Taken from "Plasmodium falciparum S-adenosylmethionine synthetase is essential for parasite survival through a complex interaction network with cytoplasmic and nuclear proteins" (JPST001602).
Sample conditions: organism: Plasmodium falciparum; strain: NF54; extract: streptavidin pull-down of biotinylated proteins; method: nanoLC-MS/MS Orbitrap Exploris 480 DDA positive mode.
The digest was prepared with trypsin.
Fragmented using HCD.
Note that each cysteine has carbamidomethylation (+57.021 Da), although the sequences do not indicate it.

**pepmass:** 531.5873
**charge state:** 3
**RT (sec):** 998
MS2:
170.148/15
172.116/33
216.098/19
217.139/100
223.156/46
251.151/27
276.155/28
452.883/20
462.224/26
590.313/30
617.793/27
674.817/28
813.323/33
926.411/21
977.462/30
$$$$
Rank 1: MLNEQNCIKGEEK
Chance of being right: 0.99
Monoisotopic mass: 1591.7334 Da; Error: +4.2 ppm; Share of listed intensity explained: 56%; Bonds covered: 6 of 12; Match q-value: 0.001; Neutral mass: 1591.740 Da; Order taken from the database: M1-L2, E4-Q5, N6-I8, G10-E11, E12-K13
Peak identities: 217.139 is a2 | 276.155 is y2 | 462.224 is y4 | 590.313 is y5 | 617.793 is y10^2+ | 674.817 is y11^2+ | 977.462 is y8